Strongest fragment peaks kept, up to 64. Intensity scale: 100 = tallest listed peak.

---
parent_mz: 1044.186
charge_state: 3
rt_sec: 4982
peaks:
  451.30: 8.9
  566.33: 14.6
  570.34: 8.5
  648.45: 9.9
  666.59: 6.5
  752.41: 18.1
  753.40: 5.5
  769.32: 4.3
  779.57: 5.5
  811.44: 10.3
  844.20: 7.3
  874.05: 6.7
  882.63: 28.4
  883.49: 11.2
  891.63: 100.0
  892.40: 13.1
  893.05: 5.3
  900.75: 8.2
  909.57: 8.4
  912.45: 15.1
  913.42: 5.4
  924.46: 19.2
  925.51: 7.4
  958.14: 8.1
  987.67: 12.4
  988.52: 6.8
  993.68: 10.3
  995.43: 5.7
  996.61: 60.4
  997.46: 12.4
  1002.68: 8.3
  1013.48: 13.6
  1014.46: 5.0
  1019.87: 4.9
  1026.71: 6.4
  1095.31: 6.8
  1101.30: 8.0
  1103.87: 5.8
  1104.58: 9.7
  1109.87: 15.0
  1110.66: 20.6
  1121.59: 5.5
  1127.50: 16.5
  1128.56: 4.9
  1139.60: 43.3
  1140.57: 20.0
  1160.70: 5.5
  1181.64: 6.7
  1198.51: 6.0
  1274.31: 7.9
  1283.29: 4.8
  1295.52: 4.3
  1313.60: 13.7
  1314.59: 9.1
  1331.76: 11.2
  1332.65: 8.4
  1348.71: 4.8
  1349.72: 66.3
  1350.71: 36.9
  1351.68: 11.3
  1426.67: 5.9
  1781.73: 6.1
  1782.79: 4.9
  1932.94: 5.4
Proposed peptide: [+304.2071]-LDDYLNTPLPEEIDANTC[+57.0215]GEDK[+304.2071]
Assignment confidence: confident
Monoisotopic mass: 3129.5309 Da
Explained intensity: 82%
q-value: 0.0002
Organism: Homo sapiens
Order not fixed by the main ion series: L1-D3, N6-T7, P8-L9, P10-E12, G19-E20
Fragment annotation: y1 (451.30) | y2 (566.33) | b7^2 (570.34) | b3 (648.45) | y4 (752.41) | y4 isotope (753.40) | y11-H2O^2 (769.32) | b11-H2O^2 (779.57) | b4 (811.44) | y13-H2O^2 (882.63) | y13^2 (891.63) | b13-H2O^2 (900.75) | b13^2 (909.57) | y5 (912.45) | y5 isotope (913.42) | b5 (924.46) | b5 isotope (925.51) | b14-H2O^2 (958.14) | y15-H2O^2 (987.67) | b15-H2O^2 (993.68) | y6-H2O (995.43) | y15^2 (996.61) | b15^2 (1002.68) | y6 (1013.48) | y6 isotope (1014.46) | b17-H2O^2 (1101.30) | b17^2 (1109.87) | b7-H2O (1121.59) | y7 (1127.50) | y7 isotope (1128.56) | b7 (1139.60) | b7 isotope (1140.57) | y18^2 (1160.70) | y8 (1198.51) | b20-H2O^2 (1274.31) | b20^2 (1283.29) | y9-H2O (1295.52) | y9 (1313.60) | y9 isotope (1314.59) | b9-H2O or b21-H2O^2 (1331.76) | b9 (1349.72) | b9 isotope (1350.71) | y10 (1426.67) | y13 (1781.73) | y13 isotope (1782.79) | b14 (1932.94)

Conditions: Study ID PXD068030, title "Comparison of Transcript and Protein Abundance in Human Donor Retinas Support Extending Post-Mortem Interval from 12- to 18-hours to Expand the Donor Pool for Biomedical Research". The sample under study is from Homo sapiens. Sample details: material: retina (macular punch inferior to fovea); mixed in multiplex: post-mortem interval 12 h and 18 h, 7 donors; fraction: high pH fraction 21% acetonitrile. Proteins were subjected to digestion with trypsin. Instrument: Orbitrap Eclipse (fragmentation by CID). Low-resolution MS/MS; allow 0.5 m/z on fragment masses.